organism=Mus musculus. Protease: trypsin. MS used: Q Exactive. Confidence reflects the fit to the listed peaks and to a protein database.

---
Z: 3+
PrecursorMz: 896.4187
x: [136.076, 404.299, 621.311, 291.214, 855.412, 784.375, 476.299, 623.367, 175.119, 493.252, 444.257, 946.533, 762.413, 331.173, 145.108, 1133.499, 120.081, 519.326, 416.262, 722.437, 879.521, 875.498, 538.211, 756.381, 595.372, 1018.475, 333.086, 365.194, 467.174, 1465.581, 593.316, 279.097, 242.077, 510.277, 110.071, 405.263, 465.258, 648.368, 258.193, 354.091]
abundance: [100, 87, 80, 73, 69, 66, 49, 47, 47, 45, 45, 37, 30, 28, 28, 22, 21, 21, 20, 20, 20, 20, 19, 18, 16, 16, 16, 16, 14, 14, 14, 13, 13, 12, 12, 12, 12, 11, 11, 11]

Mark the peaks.
immonium Y 136.08; whole tag 145.11; int YD 279.10; y1 291.21; int DGC[+57.0215] 333.09; b2 365.19; y2 404.30; a3 465.26; b3 493.25; y3 519.33; a4 593.32; b4 621.31; y4 648.37; a5 756.38; y5 762.41; b5 784.38; b6 855.41; y6 875.50; y7 946.53; b7 1018.48; b8 1133.50; b11 1465.58

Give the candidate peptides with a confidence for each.
[+144.1021]-GYQQYAYDGC[+57.0215]DYIALNEDLK[+144.1021] (99%)

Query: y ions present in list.
y1, y2, y3, y4, y5, y6 and y7.

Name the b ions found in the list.
b2, b3, b4, b5, b6, b7, b8 and b11.